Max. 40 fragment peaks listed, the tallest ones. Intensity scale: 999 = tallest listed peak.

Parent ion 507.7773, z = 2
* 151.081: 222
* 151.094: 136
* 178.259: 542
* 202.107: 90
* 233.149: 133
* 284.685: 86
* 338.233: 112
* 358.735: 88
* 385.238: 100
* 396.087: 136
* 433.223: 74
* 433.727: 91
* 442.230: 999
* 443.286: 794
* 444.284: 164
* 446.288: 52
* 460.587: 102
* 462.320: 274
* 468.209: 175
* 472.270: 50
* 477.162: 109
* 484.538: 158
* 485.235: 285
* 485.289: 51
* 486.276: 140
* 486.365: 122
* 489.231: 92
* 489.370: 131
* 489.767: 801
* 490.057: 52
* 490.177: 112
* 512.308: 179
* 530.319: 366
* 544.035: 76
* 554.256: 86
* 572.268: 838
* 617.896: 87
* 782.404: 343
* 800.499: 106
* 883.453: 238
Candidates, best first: {"QEQVSPLTL": "98%"}
PTMs: none | Calculated mass: 1013.5393 Da | Share of listed intensity explained: 39% | Bonds covered: 4 of 8 | From protein: Alpha-2-antiplasmin (SERPINF2, P08697) | Residues: 41-49 | Organism: Homo sapiens | Stretches of unproven order: Q1-V4, P6-L7
Explained peaks: 233.149 y2, 443.286 y4, 530.319 y5, 485.235 b4, 572.268 b5, 782.404 b7, 883.453 b8, 512.308 y5-H2O, 468.209 b4-NH3, 554.256 b5-H2O

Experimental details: The sample was sourced from Homo sapiens. The sample: material: brain tumor tissue; clinical group: medulloblastoma; extract: HLA class I immunoprecipitation (W6/32). No protease was used to prepare these peptides. Fragmentation: CID; instrument: Orbitrap Fusion Lumos.